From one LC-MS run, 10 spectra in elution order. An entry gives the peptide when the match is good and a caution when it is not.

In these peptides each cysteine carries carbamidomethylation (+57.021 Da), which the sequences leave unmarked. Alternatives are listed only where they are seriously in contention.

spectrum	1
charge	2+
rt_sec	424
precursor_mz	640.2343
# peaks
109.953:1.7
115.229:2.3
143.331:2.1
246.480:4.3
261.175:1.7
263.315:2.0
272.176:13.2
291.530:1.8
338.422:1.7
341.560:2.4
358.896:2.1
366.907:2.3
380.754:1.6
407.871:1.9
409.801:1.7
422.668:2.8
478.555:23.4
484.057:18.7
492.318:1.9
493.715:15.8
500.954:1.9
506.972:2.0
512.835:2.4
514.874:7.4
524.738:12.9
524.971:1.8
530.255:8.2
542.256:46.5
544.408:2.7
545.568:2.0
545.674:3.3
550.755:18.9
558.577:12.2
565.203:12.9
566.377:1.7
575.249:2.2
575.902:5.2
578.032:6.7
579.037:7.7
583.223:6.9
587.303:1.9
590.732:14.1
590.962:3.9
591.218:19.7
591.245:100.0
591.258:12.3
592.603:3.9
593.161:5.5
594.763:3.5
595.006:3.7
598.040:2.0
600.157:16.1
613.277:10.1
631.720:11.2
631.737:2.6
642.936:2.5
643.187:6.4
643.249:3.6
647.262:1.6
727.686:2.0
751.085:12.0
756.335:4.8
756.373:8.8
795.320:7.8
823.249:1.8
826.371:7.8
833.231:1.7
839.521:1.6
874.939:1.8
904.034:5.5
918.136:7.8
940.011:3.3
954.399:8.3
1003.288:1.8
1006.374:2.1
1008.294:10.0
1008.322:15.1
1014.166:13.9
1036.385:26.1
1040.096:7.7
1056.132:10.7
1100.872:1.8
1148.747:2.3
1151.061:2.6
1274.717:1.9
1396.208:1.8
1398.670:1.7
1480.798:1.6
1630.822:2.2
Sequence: KEAS[+79.9663]S[+79.9663]SEEPR
Conf.: medium
Competing matches: KEAS[+79.9663]SS[+79.9663]EEPR (very low); KEASS[+79.9663]S[+79.9663]EEPR (very low)
Peak labels under the best match: 272.176 [y2] | 530.255 [y4] | 565.203 [b5-H3PO4] | 591.245 [parent-H3PO4^2+] | 631.720 [parent-NH3^2+] | 1008.294 [b8]

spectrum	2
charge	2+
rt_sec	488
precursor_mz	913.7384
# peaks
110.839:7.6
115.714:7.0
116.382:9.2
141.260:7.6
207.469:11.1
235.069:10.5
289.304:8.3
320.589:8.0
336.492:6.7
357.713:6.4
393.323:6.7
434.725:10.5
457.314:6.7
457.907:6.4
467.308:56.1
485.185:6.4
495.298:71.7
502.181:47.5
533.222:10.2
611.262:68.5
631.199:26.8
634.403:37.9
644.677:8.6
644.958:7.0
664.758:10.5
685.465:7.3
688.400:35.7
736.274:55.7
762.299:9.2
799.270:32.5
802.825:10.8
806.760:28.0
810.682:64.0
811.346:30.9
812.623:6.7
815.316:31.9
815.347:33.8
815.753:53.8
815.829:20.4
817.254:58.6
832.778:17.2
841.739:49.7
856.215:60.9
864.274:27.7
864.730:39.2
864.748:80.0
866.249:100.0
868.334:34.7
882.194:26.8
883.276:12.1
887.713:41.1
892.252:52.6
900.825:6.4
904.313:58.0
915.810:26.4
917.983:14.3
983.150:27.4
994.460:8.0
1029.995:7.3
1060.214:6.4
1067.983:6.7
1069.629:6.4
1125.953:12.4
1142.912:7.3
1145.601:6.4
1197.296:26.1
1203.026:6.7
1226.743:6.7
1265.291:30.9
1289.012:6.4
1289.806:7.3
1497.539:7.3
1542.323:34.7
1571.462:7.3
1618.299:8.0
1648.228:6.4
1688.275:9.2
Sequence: no peptide assigned

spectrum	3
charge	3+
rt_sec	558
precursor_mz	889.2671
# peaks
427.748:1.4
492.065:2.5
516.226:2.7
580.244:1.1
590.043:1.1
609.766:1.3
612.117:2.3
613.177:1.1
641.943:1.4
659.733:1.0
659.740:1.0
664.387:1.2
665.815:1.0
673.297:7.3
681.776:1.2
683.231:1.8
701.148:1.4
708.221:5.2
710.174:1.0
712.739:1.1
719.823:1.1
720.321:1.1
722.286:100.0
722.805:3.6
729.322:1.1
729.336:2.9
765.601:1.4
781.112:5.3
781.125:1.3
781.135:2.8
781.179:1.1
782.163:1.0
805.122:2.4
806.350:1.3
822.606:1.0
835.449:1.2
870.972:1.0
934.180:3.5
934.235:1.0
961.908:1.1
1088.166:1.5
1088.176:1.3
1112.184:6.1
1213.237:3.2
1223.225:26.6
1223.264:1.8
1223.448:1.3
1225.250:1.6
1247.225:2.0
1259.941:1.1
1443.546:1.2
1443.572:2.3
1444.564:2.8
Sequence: unassigned

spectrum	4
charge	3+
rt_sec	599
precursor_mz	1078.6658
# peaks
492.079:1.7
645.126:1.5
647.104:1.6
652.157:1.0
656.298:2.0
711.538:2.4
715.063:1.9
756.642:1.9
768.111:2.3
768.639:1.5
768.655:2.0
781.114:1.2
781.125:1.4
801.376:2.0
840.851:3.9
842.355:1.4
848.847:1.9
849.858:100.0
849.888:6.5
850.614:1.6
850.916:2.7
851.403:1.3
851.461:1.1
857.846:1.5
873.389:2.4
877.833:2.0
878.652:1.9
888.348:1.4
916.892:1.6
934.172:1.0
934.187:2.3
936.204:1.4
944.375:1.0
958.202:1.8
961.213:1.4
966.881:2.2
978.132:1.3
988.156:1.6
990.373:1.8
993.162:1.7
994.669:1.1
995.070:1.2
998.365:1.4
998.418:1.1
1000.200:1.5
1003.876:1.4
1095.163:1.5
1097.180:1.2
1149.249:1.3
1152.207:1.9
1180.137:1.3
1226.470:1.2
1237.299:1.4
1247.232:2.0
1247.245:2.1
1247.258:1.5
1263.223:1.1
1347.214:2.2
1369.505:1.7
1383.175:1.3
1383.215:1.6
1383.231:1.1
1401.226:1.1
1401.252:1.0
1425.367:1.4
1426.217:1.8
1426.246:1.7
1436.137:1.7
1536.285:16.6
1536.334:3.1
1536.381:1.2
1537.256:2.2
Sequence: unidentified

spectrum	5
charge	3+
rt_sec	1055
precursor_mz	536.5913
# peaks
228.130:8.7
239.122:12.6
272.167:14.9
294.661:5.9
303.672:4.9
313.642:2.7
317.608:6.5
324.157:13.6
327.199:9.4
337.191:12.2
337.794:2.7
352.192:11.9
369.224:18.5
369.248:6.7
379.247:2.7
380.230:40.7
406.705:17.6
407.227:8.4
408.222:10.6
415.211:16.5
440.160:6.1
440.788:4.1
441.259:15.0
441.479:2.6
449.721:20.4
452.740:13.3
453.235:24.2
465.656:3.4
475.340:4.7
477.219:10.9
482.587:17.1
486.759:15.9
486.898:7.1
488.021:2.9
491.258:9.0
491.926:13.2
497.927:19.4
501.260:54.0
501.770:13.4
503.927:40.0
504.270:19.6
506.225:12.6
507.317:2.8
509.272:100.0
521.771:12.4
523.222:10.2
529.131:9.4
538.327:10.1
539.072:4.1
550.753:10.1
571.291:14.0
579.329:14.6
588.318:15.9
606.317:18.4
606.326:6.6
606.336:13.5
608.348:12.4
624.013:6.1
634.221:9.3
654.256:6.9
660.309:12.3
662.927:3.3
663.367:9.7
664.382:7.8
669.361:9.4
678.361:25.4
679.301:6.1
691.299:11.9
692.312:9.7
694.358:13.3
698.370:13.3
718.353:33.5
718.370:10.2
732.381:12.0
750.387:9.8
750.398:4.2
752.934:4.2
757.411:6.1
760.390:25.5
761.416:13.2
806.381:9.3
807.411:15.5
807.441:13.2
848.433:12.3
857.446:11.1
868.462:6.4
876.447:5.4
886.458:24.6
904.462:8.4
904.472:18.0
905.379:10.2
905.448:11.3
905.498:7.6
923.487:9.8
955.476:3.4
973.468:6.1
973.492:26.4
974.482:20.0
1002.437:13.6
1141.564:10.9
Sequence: GPKPEPPGSGS[+79.9663]PAPPR
Conf.: medium
Competing matches: GPKPEPPGS[+79.9663]GSPAPPR (very low)
Peak labels under the best match: 272.167 [y2] | 294.661 [b6-H2O^2+] | 303.672 [y6-H3PO4^2+] | 324.157 [internal-PEP] | 352.192 [b7^2+] | 369.224 [y3] | 380.230 [b4] | 415.211 [b9-H2O^2+] | 452.740 [y10-H3PO4^2+] | 491.258 [b5-H2O] | 501.260 [y11-H3PO4^2+] | 503.927 [parent-H3PO4^3+] | 509.272 [b5] | 571.291 [b13-H3PO4^2+] | 588.318 [b6-H2O] | 606.326 [b6] | 606.336 [y6-H3PO4] | 663.367 [y7-H3PO4] | 678.361 [y14-H3PO4^2+] | 750.387 [y8-H3PO4] | 760.390 [b8] | 807.411 [y9-H3PO4] | 904.462 [b10] | 905.379 [y9] | 973.468 [b11-H3PO4] | 1002.437 [y10] | 1141.564 [b13-H3PO4]

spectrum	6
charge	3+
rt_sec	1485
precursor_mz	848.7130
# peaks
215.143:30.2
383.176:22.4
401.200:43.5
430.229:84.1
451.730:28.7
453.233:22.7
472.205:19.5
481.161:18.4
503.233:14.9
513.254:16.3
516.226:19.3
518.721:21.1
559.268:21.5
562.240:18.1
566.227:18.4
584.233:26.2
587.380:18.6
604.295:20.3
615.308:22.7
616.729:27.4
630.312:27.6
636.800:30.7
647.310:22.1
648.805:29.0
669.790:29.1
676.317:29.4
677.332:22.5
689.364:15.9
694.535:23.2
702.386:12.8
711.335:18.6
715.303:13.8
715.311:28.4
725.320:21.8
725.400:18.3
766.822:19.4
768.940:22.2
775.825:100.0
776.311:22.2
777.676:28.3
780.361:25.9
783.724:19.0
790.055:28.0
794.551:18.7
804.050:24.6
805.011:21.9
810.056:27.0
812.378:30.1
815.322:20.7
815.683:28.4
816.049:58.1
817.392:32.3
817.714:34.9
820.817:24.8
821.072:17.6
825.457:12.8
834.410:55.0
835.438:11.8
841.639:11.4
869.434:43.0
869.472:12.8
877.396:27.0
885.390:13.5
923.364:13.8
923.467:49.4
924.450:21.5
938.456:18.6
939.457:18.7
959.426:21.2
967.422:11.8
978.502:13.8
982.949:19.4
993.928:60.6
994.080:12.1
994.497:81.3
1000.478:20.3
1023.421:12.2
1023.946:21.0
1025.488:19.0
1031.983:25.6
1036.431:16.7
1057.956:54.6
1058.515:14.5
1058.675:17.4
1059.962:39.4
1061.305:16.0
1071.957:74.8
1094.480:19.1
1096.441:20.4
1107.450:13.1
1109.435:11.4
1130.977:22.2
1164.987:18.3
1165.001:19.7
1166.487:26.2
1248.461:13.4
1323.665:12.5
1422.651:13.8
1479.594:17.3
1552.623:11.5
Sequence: GGAHLTESVAAPDSGASS[+79.9663]PAAAEPGEK
Conf.: fairly high
Modifications: phosphorylation on S18
Peak labels: 430.229 [y4] | 453.233 [b10-H2O^2+] | 513.254 [y11-H3PO4^2+] | 518.721 [y10^2+] | 559.268 [y5] | 562.240 [y11^2+] | 630.312 [y6] | 647.310 [b14^2+] | 669.790 [y14^2+] | 711.335 [b16^2+] | 766.822 [y16-H2O^2+] | 775.825 [y16^2+] | 816.049 [parent-H3PO4^3+] | 834.410 [b9-H2O] | 869.434 [y9] | 923.467 [b10] | 938.456 [y10-H3PO4] | 939.457 [y10-H3PO4 isotope] | 994.497 [b11] | 1025.488 [y11-H3PO4] | 1036.431 [y10] | 1057.956 [b23^2+]

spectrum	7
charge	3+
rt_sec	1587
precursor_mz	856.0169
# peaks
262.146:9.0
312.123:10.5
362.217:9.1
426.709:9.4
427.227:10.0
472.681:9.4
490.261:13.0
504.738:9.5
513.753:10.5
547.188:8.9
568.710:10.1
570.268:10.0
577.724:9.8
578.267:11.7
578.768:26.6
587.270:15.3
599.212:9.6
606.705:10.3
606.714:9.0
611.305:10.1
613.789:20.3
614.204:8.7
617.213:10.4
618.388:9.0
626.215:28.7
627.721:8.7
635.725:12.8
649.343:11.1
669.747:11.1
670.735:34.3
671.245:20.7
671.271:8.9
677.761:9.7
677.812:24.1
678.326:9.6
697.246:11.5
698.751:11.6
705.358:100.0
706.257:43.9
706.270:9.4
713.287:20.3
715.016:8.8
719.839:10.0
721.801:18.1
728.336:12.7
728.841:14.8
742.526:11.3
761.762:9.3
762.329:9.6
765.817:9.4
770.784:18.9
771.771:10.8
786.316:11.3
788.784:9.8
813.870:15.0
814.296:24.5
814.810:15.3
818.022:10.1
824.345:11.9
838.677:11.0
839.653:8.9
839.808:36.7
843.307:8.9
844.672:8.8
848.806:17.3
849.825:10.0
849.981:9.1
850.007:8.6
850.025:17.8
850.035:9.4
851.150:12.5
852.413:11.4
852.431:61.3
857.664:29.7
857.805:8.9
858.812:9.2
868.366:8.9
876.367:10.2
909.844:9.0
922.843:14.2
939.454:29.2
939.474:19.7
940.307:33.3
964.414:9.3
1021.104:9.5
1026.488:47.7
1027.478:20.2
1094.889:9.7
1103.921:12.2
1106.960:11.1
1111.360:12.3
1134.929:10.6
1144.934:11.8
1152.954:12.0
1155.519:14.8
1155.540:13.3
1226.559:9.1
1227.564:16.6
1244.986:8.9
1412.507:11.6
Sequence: AADSQNS[+79.9663]GEGNTGAAESSFSQEVSR
Conf.: low
Competing matches: AADS[+79.9663]QNSGEGNTGAAESSFSQEVSR (low)
Peak labels under the best match: 262.146 [y2] | 426.709 [y7^2+] | 490.261 [y4] | 504.738 [y9-H2O^2+] | 513.753 [y9^2+] | 578.267 [y10^2+] | 613.789 [y11^2+] | 677.812 [y13^2+] | 705.358 [y6] | 713.287 [b8-H3PO4] | 719.839 [y14-NH3^2+] | 728.336 [y14^2+] | 728.841 [y14^2+ isotope] | 813.870 [y16^2+] | 850.007 [parent-H2O^3+] | 852.413 [y7] | 939.454 [y8] | 940.307 [b9] | 1026.488 [y9] | 1111.360 [b11] | 1155.519 [y10] | 1226.559 [y11]

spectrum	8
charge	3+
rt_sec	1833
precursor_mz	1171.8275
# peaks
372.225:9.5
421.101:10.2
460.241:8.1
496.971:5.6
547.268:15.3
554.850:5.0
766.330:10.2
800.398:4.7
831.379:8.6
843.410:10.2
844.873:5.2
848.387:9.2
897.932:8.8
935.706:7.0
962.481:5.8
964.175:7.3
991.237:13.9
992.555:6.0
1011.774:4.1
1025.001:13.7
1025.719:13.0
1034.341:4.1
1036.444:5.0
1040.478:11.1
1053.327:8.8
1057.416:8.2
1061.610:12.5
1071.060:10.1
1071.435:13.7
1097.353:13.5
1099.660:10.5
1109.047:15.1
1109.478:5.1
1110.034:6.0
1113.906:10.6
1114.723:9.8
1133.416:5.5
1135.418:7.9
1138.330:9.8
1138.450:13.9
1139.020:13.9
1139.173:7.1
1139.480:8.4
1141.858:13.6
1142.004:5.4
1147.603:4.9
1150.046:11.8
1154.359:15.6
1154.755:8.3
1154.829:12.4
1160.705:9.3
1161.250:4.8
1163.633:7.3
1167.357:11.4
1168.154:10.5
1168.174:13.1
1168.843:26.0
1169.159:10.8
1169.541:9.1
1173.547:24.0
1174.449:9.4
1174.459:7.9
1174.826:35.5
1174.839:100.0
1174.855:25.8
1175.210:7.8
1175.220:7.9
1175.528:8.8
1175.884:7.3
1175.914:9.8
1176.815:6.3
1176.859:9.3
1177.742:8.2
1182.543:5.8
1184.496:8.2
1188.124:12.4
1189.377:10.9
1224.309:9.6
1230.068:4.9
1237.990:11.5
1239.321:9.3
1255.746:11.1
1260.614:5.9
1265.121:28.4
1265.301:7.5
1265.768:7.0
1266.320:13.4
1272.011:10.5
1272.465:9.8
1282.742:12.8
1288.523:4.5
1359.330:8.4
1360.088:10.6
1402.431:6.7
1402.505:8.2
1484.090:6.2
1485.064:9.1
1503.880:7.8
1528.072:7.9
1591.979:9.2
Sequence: GAES[+79.9663]ENEEESPRQESSGEEIIMGDPAQSPESK
Conf.: low
Competing matches: GAESENEEES[+79.9663]PRQESSGEEIIMGDPAQSPESK (very low)
Peak labels under the best match: 460.241 [y4] | 547.268 [y5] | 843.410 [y8] | 1139.173 [parent-H3PO4^3+] | 1184.496 [b21^2+] | 1230.068 [y23^2+] | 1484.090 [b27^2+]

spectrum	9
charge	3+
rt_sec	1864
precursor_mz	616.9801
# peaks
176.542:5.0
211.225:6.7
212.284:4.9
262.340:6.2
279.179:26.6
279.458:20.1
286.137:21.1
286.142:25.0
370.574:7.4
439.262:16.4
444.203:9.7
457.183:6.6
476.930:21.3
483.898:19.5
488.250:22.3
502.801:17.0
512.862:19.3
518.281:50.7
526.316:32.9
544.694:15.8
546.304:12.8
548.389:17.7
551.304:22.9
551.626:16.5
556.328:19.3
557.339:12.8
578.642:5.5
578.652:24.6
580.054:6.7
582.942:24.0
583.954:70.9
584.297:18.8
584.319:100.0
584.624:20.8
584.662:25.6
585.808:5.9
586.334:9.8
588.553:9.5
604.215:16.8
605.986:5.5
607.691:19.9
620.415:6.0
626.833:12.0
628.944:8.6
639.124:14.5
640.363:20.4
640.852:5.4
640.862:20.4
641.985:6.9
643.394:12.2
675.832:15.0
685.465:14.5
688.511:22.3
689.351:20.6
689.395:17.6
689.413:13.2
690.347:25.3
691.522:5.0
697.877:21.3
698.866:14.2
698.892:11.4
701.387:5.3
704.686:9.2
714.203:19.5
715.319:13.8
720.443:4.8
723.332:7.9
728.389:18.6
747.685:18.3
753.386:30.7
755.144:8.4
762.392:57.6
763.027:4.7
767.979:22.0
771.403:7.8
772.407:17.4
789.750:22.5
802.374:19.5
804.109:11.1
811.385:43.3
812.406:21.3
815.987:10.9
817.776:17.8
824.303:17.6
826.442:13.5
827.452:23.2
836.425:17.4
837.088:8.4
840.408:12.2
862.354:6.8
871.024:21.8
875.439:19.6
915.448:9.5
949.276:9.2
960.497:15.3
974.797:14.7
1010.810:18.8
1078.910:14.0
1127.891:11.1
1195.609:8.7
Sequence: VKEDDLDVVLS[+79.9663]PQRR
Conf.: fairly high
Modifications: phosphorylation on S11
Peak labels: 556.328 [y4] | 583.954 [y14^3+] | 584.319 [parent-H3PO4^3+] | 640.363 [y11-H3PO4^2+] | 640.862 [y11-H3PO4^2+ isotope] | 689.351 [y11^2+] | 697.877 [y12-H3PO4^2+] | 723.332 [y5] | 762.392 [y13-H3PO4^2+] | 802.374 [y13-H2O^2+] | 811.385 [y13^2+] | 826.442 [y14-H3PO4^2+] | 836.425 [y6] | 875.439 [y14^2+] | 1195.609 [b11-H3PO4]

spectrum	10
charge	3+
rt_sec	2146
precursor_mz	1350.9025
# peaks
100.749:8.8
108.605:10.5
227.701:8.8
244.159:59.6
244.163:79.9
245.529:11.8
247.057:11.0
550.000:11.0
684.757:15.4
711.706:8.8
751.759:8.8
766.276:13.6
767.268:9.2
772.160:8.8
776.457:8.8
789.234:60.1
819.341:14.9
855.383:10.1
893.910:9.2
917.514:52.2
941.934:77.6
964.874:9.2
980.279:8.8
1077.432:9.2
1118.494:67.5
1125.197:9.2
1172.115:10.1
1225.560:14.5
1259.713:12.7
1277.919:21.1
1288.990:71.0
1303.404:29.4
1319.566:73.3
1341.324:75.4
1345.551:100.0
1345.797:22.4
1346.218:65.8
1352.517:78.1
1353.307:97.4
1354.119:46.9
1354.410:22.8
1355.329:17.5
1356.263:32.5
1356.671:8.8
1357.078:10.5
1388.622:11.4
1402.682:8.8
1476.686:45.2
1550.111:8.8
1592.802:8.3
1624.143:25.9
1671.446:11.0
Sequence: YVES[+79.9663]DDEKPLDDETVNEDASNENSENDITMQSLPK
Conf.: low
Competing matches: Y[+79.9663]VESDDEKPLDDETVNEDASNENSENDITMQSLPK (very low)
Peak labels under the best match: 244.163 [y2] | 789.234 [b6] | 917.514 [y8] | 1118.494 [y20^2+] | 1476.686 [y13] | 1624.143 [b28^2+]

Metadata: Sampled organism(s): Homo sapiens. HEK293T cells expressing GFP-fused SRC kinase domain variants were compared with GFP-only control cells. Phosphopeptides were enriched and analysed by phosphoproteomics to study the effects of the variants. The sample: strain: HEK293T; material: cell lysate; extract: TiO2 phosphopeptide enrichment; genotype: GFP only (control). Protease for the digest: trypsin.